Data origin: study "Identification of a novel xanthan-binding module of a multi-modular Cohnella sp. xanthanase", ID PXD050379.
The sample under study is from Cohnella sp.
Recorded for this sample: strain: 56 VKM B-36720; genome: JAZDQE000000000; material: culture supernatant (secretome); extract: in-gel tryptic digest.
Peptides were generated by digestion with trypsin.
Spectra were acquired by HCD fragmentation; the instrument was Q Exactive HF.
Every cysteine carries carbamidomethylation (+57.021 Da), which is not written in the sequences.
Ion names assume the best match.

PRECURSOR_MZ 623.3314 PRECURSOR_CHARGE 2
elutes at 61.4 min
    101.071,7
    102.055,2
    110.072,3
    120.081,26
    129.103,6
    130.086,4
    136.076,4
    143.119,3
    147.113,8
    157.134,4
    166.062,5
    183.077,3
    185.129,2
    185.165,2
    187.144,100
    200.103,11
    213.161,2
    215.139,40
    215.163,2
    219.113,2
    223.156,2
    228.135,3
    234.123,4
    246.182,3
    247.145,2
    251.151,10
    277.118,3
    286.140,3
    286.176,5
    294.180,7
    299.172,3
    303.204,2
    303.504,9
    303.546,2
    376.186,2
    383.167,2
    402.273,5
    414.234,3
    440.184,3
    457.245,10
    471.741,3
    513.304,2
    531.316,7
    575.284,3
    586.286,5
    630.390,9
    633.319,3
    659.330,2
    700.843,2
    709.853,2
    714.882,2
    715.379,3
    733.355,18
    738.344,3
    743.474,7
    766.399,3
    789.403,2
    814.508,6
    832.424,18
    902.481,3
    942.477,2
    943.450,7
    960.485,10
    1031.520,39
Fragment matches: immonium Q = 101.071, immonium E = 102.055, immonium F = 120.081, y1-18 = 129.103, y1-17 = 130.086, immonium Y = 136.076, y1 = 147.113, int. LA-28 = 157.134, int. LA = 185.129, a2 = 187.144, int. AQ = 200.103, b2 = 215.139, int. QV = 228.135, int. VF = 247.145, int. FE = 277.118, b3 = 286.176, y2 = 294.180, int. AQV = 299.172, int. VFE = 376.186, b4 = 414.234, int. FEY = 440.184, y3 = 457.245, y7-18^2 = 471.741, b5 = 513.304, y4 = 586.286, y5 = 733.355, y6 = 832.424, y7-18 = 942.477, y7-17 = 943.450, y7 = 960.485, y8 = 1031.520
Top hit: TLAQVFEYFK
Probability correct: 99%
Modified residues: none | Chemical formula: C61H88N12O16 | Theoretical neutral mass: 1244.6441 Da | Intensity explained: 75% | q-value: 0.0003 | Source protein: fructokinase (KB449_03160, A0ABT6TAR9) | Location: 38-47 | Neutral mass: 1244.648 Da | Residues the ladder does not order: T1-L2
Apparently also in the isolation window: IHPGNNVGIGKDDTLFALVEGVVK, charge 4, m/z 623.85; its peaks: y2 = 246.182, b2 = 251.151, y4 = 402.273, y5 = 531.316, b8 = 789.403, y8 = 814.508, b9 = 902.481